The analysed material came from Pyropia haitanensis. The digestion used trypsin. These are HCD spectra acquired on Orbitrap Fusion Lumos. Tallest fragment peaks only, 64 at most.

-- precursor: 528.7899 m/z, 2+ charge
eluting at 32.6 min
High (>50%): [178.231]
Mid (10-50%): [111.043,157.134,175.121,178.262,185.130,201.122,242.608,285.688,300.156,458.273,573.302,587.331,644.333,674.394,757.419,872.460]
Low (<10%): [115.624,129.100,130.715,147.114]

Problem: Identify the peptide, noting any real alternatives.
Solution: ALDLADVSPR
Estimated probability: 99%
Lower-ranked matches: -

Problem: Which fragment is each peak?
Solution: y8 = 872.460, y6 = 644.333, a2 = 157.134, b3 = 300.156, y5 = 573.302, y1 = 175.121, y7 = 757.419, y4 = 458.273, b2 = 185.130

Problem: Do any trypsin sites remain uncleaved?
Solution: No, none.

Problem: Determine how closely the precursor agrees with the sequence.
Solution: We calculate m/z 528.7878, so the error is +3.9 ppm.

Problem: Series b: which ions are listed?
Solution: b2 and b3.

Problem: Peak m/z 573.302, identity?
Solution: At m/z 573.302 the ion is y5, which denotes the last 5 residues (DVSPR), charge 1+.